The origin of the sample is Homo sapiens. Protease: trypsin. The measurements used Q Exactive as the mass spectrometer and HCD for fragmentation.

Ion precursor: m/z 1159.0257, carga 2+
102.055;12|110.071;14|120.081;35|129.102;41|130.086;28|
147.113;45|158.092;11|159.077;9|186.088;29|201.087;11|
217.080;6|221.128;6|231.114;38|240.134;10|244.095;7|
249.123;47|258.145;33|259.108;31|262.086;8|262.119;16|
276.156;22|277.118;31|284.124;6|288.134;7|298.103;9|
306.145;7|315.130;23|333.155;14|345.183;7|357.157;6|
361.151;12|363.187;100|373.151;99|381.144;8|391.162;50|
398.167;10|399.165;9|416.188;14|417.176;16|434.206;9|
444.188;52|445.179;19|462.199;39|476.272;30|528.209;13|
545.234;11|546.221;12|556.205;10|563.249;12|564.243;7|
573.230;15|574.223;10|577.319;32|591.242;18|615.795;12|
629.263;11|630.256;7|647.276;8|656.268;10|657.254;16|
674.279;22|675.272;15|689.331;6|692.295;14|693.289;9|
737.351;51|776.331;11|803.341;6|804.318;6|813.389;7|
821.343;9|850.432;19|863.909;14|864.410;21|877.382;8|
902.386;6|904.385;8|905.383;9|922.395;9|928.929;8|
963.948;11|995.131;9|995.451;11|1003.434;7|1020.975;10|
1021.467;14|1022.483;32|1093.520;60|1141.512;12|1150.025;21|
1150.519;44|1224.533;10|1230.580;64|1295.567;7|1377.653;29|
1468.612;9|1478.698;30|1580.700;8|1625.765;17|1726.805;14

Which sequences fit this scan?
1) EFNAETFTFHAD[Carbamidomethyl]IC[Carbamidomethyl]TLSEK, very likely

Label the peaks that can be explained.
102.055: a1; 110.071: immonium H; 120.081: immonium F; 129.102: y1-H2O; 130.086: y1-NH3; 147.113: y1; 158.092: int(NA-CO); 186.088: int(NA); 201.087: int(AE); 217.080: int(SE); 244.095: int(AD[Carbamidomethyl]); 249.123: a2; 258.145: y2-H2O; 259.108: b2-H2O; 262.086: int(C[Carbamidomethyl]T); 262.119: int(FN); 276.156: y2; 277.118: b2; 315.130: int(NAE); 333.155: int(FNA); 363.187: y3; 373.151: b3-H2O; 391.162: b3; 434.206: a4; 444.188: b4-H2O; 462.199: b4; 476.272: y4; 563.249: a5; 573.230: b5-H2O; 577.319: y5; 591.242: b5; 615.795: y10++; 674.279: b6-H2O; 689.331: y11++; 692.295: b6; 737.351: y6; 813.389: y13++; 821.343: b7-H2O; 850.432: y7; 863.909: y14++; 864.410: y14++ M+1; 922.395: b8-H2O; 963.948: y16++; 1020.975: y17++; 1022.483: y8; 1093.520: y9; 1150.025: precursor-H2O++; 1150.519: precursor-NH3++; 1224.533: b10; 1230.580: y10; 1295.567: b11; 1377.653: y11; 1478.698: y12; 1580.700: b13; 1625.765: y13; 1726.805: y14

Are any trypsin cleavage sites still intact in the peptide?
None were missed.